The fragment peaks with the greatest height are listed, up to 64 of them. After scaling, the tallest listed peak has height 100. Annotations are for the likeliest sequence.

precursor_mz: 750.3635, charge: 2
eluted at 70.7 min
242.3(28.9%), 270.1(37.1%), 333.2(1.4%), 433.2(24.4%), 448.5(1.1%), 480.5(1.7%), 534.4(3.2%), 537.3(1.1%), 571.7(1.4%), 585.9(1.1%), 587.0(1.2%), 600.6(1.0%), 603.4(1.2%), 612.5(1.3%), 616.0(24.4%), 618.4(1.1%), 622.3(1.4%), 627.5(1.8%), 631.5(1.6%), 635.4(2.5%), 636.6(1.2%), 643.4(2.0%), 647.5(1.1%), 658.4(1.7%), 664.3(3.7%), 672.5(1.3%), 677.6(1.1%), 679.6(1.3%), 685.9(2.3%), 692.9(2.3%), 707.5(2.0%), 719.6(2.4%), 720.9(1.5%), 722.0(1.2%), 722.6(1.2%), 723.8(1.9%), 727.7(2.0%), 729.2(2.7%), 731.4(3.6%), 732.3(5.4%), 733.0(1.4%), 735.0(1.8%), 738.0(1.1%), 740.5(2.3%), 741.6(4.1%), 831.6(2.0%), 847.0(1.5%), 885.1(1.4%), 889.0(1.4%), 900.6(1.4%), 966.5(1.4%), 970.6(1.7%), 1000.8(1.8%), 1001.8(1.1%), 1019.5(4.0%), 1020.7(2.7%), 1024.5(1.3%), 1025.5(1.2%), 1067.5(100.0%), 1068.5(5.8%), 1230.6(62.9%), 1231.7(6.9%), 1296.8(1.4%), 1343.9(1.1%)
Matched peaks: 1067.5 -> y9, 534.4 -> y9++, 1230.6 -> y10 +Y, 616.0 -> y10++, 270.1 -> b2 +[Carbamidomethyl]-VL, 433.2 -> b3 +Y, 242.3 -> a2, 731.4 -> a6, 1068.5 -> y9 isotope, 1231.7 -> y10 isotope
Proposed sequence: [Carbamidomethyl]-VLYPNDNFFEGK (80%)
Neutral mass: 1498.712 Da

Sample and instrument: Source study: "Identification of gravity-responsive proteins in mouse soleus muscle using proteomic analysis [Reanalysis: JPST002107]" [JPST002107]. Derived from Mus musculus. Cleaved with trypsin. The mass spectrometer used was LTQ Orbitrap Elite, with CID as the fragmentation method. Fragments were measured at unit resolution, so match them within 0.5 m/z.